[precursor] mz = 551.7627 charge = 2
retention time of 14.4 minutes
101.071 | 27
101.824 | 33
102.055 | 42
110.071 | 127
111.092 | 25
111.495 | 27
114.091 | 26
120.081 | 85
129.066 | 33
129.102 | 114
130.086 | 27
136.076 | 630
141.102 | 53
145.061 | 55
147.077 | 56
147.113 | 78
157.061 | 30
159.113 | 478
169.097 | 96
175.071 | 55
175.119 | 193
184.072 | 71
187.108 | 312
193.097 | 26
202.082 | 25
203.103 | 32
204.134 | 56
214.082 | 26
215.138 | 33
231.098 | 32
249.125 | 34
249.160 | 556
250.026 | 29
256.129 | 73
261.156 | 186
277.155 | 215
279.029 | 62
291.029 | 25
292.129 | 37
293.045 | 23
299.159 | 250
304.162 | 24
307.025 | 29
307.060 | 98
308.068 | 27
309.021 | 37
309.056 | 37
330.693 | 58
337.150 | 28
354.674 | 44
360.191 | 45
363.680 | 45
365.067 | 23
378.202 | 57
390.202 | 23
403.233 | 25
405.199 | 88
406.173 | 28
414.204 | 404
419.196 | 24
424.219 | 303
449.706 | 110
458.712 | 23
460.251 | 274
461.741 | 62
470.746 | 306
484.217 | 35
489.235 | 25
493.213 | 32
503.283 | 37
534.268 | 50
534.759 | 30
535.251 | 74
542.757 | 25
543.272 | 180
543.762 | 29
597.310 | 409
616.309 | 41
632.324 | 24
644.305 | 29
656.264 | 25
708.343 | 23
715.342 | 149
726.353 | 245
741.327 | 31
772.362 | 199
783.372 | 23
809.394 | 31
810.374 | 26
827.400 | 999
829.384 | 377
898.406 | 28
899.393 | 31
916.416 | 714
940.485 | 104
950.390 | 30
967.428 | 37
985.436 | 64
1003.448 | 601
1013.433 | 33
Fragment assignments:
ion	m/z
imm(Q)	101.071
y1-H2O	129.102
y1-NH3	130.086
imm(Y)	136.076
int(SG)	145.061
int(SS-CO)	147.077
y1	147.113
int(SS-H2O)	157.061
a2	159.113
b2-H2O	169.097
int(SS)	175.071
int(SGG-H2O)	184.072
b2	187.108
int(SGG)	202.082
y2	204.134
b3-H2O	256.129
y3	261.156
int(YQ)	292.129
int(GGYQ)	406.173
y4	424.219
y9-H2O^2	449.706
y9^2	458.712
y5-NH3	535.251
p-H2O^2	542.757
y6	715.342
y7	772.362
y8	829.384
y9-H2O	898.406
b9	899.393
y9	916.416
y10-H2O	985.436
y10	1003.448
Possible identities:
- VSSGGYQYGGK	near certain, 99%
Share of listed intensity explained: 45% | Bond coverage: 9 of 10 | Order taken from the database: Y6-Q7
Likely also present: YLTEHGVER, 2+, precursor 552.28. Ions: y1 175.119, b2 277.155, y2 304.162, b3 378.202, y3 403.233, y4 460.251, y5 597.310, b5 644.305, y6 726.353, y7 827.400, y8 940.485

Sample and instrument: Enzymatic digestion was performed using trypsin. Which instrument and fragmentation? Orbitrap Exploris 480 and HCD.